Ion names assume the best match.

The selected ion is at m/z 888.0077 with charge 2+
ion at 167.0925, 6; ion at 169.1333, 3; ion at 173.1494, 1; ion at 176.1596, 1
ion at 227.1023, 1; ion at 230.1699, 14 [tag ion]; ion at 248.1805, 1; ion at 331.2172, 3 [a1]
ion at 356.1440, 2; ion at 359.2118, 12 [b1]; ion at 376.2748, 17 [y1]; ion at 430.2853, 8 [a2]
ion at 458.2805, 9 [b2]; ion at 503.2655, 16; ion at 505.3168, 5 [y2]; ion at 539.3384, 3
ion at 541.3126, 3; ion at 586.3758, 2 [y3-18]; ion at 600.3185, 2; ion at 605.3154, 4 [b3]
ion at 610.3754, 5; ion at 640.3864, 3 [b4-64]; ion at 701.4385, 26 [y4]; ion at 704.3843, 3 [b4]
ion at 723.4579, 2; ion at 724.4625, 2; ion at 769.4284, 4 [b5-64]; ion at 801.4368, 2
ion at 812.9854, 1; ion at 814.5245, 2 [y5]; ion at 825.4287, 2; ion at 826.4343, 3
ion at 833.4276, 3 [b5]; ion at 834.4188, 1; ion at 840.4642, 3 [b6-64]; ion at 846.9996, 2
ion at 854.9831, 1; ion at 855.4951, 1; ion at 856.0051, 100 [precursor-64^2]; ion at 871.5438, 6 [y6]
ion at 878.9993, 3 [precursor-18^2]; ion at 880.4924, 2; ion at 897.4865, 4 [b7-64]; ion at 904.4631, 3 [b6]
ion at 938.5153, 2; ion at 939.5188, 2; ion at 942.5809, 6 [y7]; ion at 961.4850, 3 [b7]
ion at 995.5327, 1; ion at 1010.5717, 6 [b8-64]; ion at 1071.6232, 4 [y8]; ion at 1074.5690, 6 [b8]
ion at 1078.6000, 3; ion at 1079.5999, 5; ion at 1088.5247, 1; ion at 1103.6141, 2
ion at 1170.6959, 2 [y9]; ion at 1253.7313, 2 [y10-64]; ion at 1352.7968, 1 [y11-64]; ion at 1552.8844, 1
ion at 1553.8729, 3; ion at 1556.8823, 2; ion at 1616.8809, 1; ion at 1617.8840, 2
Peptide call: [TMT6plex]-EVM[Oxidation]VEAGLPVEK[TMT6plex]
ID confidence: 99%
Other contenders: -
Chemical formula: C73[13C]8H137N15[15N]2O24S
Share of listed intensity explained: 74%
Protein: Menaquinol oxidoreductase (DQK91_17335, A0A6P1ZDW8)
Location: 320-331
Order not fixed by the main ion series: P9-V10
Likely co-fragmented peptide: [TMT6plex]-SADPPQIGPVQNM[Oxidation]PEEIAYK[TMT6plex]/3 at m/z 886.80, with b3 503.2655, y2 539.3384, b4 600.3185, y3 610.3754, y4 723.4579, b6 825.4287, b7 938.5153, b8 995.5327, y7 1078.6000

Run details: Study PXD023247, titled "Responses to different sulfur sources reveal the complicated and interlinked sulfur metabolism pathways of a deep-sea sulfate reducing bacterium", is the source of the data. Derived from Oceanidesulfovibrio marinus. Sample conditions: run type: fraction series; strain: CS1; material: cells. Digest: trypsin. Instrument: Q Exactive Plus, HCD.